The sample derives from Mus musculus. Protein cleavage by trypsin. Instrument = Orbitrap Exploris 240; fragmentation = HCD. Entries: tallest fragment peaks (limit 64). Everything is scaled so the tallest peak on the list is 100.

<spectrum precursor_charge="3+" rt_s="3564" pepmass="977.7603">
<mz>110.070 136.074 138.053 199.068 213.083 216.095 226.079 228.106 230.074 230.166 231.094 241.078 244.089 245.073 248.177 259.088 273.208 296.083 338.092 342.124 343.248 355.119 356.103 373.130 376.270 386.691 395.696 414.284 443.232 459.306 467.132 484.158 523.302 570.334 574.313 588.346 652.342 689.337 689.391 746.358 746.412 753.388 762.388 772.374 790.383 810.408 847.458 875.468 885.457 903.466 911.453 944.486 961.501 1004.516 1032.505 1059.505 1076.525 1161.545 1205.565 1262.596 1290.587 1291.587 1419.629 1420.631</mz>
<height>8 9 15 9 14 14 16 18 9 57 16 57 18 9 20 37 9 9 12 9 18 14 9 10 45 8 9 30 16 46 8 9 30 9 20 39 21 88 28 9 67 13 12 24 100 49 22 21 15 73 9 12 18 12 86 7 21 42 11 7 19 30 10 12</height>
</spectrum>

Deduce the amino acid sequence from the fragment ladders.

For the precursor at m/z 977.7603 in charge state 3+, the neutral mass is 2930.259 Da.

Starting from water plus a proton (19.018), the y series reads from the C-terminus:
y1 376.270: +357.252 = K(+229.16)
y2 523.302: +147.032 = M(+15.99)
y3 652.342: +129.040 = E
y4 753.388: +101.046 = T
y5 810.408: +57.020 = G
y6 911.453: +101.045 = T
The last y ion falls 2019.81 short of MH+, which corresponds to a gap that this step does not resolve

b series (read from the N-terminus; start 1.007, a proton):
b1 343.248: +342.241 = L/I with the terminal +229.16
b2 414.284: +71.036 = A
b3 574.313: +160.029 = C(+57.02)
b4 689.337: +115.024 = D
b5 790.383: +101.046 = T
b6 903.466: +113.083 = L/I
b7 1032.505: +129.039 = E
b8 1161.545: +129.040 = E
b9 1290.587: +129.042 = E
b10 1419.629: +129.042 = E

Given the precursor mass, the b ion at 1419.629 and the y ion at 911.453 break bonds that are 601.19 apart: a gap that this step does not resolve

Partial sequence: (tmt)-LAC(cam)DTLEEEE[601.19 Da]TGTEM(ox)K(tmt). L is written for L/I.

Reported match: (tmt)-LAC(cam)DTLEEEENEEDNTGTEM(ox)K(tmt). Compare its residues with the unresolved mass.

601.19 = NEEDN (calculated 601.198)
Peptide mass: 2930.305 Da (calculated).

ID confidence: 0.99
Matched peaks:
790.383	b5
689.337	b4
1032.505	b7
903.466	b6
746.412	y5-CH4SO
241.078	internal EE-H2O
230.166	whole tag
810.408	y5
459.306	y2-CH4SO
376.270	y1
1161.545	b8
588.346	y3-CH4SO
259.088	internal EE
414.284	b2
523.302	y2
1291.587	b9 13C
689.391	y4-CH4SO
772.374	b5-H2O
847.458	y6-CH4SO
652.342	y3
1076.525	y8-CH4SO
875.468	a6
574.313	b3
1290.587	b9
244.089	internal EN
343.248	b1
961.501	y7-CH4SO
231.094	internal TE
226.079	internal EN-H2O
885.457	b6-H2O
213.083	internal TE-H2O
355.119	internal EEN-H2O
216.095	internal NT
753.388	y4
1420.631	b10 13C
762.388	a5
1004.516	a7
1205.565	y9-CH4SO
1419.629	b10
373.130	internal EEN
245.073	internal ED
230.074	internal DN
911.453	y6
1262.596	a9